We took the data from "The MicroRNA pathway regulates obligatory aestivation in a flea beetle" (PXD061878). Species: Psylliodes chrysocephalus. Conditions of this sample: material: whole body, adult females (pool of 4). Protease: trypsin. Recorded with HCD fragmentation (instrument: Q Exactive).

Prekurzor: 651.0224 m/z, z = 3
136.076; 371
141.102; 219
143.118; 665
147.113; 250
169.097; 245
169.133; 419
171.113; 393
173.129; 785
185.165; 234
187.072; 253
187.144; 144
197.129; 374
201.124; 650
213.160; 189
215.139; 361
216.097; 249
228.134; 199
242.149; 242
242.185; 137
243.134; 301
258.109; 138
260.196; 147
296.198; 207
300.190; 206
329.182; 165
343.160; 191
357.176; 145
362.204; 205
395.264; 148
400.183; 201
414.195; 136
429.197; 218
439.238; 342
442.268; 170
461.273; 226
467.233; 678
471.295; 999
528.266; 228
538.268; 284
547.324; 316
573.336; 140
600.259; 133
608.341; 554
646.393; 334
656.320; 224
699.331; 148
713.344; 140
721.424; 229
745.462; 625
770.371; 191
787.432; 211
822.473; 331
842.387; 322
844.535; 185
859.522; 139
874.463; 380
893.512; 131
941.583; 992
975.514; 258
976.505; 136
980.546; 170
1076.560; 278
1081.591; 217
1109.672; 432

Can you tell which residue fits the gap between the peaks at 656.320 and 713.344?
The spacing of 57.024 matches glycine (G), whose residue mass is 57.021.

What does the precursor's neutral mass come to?
1950.045 Da = 3 × (m/z − 1.00728).

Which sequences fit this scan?
1) LEADVQGEPAPVVVWTLK [0.99]

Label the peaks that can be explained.
| m/z | ion |
|---|---|
| 147.113 | y1 |
| 260.196 | y2 |
| 547.324 | y4 |
| 646.393 | y5 |
| 745.462 | y6 |
| 844.535 | y7 |
| 941.583 | y8 |
| 471.295 | y8 2+ |
| 1109.672 | y10 |
| 243.134 | b2 |
| 429.197 | b4 |
| 528.266 | b5 |
| 656.320 | b6 |
| 713.344 | b7 |
| 842.387 | b8 |
| 242.185 | y2-H2O |
| 215.139 | a2 |
| 296.198 | internal PVV |
| 343.160 | internal DVQ |
| 395.264 | internal PVVV |
| 400.183 | internal DVQG |
| 414.195 | internal ADVQ |

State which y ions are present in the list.
y1, y2, y4, y5, y6, y7, y8 and y10.